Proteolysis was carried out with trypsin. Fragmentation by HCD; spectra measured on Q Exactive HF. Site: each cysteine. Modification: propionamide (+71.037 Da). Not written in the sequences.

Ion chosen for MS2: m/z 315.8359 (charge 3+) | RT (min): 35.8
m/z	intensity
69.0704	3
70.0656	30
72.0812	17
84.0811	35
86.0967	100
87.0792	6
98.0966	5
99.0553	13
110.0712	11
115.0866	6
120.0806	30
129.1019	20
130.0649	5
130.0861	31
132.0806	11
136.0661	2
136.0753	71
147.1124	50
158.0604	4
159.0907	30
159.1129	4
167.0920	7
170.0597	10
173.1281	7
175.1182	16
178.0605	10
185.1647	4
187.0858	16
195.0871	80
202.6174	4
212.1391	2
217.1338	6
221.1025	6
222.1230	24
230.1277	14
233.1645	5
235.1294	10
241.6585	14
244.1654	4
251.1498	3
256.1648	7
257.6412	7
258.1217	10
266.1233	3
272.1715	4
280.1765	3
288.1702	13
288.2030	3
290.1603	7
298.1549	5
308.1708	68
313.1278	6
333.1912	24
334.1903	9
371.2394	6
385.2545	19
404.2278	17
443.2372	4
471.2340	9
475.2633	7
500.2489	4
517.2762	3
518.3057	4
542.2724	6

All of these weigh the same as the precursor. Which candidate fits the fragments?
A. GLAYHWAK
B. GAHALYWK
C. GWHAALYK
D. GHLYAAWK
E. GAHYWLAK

D fits best.

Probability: 99%
Explained peaks:
  84.0811 immonium K-NH3
  86.0967 immonium L/I
  110.0712 immonium H
  129.1019 y1-H2O
  130.0861 y1-NH3
  136.0753 immonium Y
  147.1124 y1
  159.0907 immonium W
  167.0920 a2
  195.0871 b2
  202.6174 y3²⁺
  230.1277 internal-AW-CO
  251.1498 internal-HL
  258.1217 internal-AW
  280.1765 a3
  290.1603 b3-H2O
  298.1549 b6-H2O²⁺
  308.1708 b3
  333.1912 y2
  404.2278 y3
  443.2372 a4
  471.2340 b4
  475.2633 y4
  542.2724 b5